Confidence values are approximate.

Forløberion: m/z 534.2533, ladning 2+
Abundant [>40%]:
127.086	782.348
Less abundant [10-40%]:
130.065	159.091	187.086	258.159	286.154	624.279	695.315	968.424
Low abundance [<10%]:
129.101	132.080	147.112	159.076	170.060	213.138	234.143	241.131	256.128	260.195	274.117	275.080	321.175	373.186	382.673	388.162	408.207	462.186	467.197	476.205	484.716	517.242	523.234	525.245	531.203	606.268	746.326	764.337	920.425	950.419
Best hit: VWSATDSSSK (prob. 99%)
Modified residues: none; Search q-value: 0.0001; Taxon: Caenorhabditis elegans; Residues the ladder does not order: none
Peak identities:
ion	m/z
y(8)	782.348
a(2)	258.159
b(2)	286.154
y(7)	695.315
y(9)	968.424
imm W	159.091
y(6)	624.279
y(4)	408.207
y(8)-18	764.337
y(9)-17^2	476.205
y(8)-18^2	382.673
y(5)	523.234
y(2)	234.143
y(3)	321.175
y(9)-18	950.419
y(1)	147.112
y(1)-18	129.101
y(9)^2	484.716
b(3)	373.186
int(WS)	274.117
int(SA)	159.076
y(6)-18	606.268
prec-18^2	525.245

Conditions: Sample organism: Caenorhabditis elegans. Sample conditions: material: embryos; treatment: heat stress (26 °C); extract: GFP-Trap immunoprecipitation. Digestion: trypsin. Setup: Orbitrap Exploris 480, HCD.